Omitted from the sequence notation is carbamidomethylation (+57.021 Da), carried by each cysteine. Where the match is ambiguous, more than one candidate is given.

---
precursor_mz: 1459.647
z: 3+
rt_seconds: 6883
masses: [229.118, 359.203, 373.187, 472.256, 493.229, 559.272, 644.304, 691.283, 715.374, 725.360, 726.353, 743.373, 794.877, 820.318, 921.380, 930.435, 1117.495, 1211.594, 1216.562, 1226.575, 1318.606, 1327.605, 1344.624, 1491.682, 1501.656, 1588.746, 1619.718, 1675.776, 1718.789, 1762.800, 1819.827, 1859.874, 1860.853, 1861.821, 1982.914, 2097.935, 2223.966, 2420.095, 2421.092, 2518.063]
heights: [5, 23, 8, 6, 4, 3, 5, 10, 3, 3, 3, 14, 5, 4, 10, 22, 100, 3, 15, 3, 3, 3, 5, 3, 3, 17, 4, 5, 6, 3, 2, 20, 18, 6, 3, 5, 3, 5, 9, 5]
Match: VEYTPYEEGLHSVDVTYDGS(ph)PVPSSPFQVPVTEGCDPSR - 0.99
Modifications: phosphorylation on S20
Backbone bonds with an ion: 20 of 38
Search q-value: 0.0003
Protein: Filamin-A (FLNA, P21333)
Position in protein: 1319-1357
Taxon: Homo sapiens
Fragment matches: y3 at 359.203; y6 at 691.283; y7 at 820.318; y8 at 921.380; y10 at 1117.495; y11 at 1216.562; y12 at 1344.624; y13 at 1491.682; y14 at 1588.746; y14++ at 794.877; y15 at 1675.776; y16 at 1762.800; y17 at 1859.874; y17++ at 930.435; b2 at 229.118; b4 at 493.229; b11 at 1318.606; b14 at 1619.718; b15 at 1718.789; b16 at 1819.827; b17 at 1982.914; b18 at 2097.935; b22 at 2518.063; y12-NH3 at 1327.605; b20-H3PO4 at 2223.966; b22-H3PO4 at 2420.095; internal PFQ at 373.187; internal PFQV at 472.256; internal PSSPFQ at 644.304; b22-H3PO4 isotope at 2421.092

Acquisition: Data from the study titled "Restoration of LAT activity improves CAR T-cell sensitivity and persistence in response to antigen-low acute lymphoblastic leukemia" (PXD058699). Origin (species): Homo sapiens. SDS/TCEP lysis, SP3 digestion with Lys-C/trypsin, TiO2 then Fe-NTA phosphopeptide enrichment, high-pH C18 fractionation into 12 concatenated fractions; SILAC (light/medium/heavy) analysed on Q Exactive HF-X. The sample: strain: Jurkat (CD22BBz CAR clone) co-incubated with NALM6; material: cells; time: 15 min co-incubation; extract: phosphopeptides (TiO2 and Fe-NTA enrichment); fraction: high pH fraction 5. Protease for the digest: trypsin. Instrument: Q Exactive HF-X; fragmentation: HCD.